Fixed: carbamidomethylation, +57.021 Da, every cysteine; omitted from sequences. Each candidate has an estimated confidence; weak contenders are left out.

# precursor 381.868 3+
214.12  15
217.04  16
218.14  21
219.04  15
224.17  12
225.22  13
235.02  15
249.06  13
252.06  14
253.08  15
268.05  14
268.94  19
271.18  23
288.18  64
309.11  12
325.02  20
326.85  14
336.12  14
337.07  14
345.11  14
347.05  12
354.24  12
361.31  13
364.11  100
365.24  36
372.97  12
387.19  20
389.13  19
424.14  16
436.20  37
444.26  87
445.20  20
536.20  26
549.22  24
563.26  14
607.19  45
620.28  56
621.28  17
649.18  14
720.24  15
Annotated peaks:
* 288.18 = y2 +IR
* 387.19 = y3 +V
* 444.26 = y4 +G
* 607.19 = y5 +Y
* 424.14 = b4
* 268.94 = b5 2+ or b3-H2O
* 445.20 = y4 isotope
Suggested sequence: DGNHIYGVIR - 0.99
Formula: C50H78N16O15 | Explained intensity: 28% | Bonds covered: 5 of 9 | Protein's organism: Bacillus subtilis | Observed mass: 1142.582 Da | Order not shown by the fragments: D1-H4, I9-R10

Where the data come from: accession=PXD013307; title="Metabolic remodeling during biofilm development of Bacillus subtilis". This one is from Bacillus subtilis subsp. subtilis NCIB 3610 = ATCC 6051 = DSM 10. The sample: strain: NCIB 3610; material: pellicle biofilm cells; time: 28 h. Protease: trypsin. The technique used to fragment the peptides was HCD. Low-resolution MS/MS; allow 0.5 m/z on fragment masses.